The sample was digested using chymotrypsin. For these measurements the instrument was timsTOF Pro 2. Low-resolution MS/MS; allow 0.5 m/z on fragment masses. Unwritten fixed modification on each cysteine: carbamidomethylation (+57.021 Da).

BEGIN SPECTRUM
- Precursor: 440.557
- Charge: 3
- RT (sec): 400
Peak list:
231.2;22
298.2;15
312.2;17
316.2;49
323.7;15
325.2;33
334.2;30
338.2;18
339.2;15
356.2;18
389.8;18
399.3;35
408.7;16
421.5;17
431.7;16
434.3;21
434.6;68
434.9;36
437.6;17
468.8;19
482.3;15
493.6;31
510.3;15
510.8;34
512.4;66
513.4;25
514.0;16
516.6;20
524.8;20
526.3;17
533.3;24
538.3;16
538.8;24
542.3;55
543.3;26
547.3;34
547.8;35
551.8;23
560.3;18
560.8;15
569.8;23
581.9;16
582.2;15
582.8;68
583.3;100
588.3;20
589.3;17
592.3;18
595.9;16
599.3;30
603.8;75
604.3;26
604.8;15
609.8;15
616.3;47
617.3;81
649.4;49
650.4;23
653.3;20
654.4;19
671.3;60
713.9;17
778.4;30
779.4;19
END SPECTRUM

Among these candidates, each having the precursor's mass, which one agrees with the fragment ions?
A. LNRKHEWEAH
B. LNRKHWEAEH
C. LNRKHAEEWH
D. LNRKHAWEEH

Option A, LNRKHEWEAH. Matched b and y ions: 13 for A, 9 for B, 7 for C and 7 for D.

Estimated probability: 0.99
Annotated peaks: {"b5++": 325.2, "y3-H2O": 338.2, "y3": 356.2, "b6++": 389.8, "prec-H2O+++": 434.6, "y7++": 468.8, "b4": 512.4, "b4 iso1": 513.4, "y4": 542.3, "y4 iso1": 543.3, "b9++": 582.8, "y9++": 603.8, "b5": 649.4, "b5 iso1": 650.4, "y5": 671.3, "b6": 778.4, "b6 iso1": 779.4}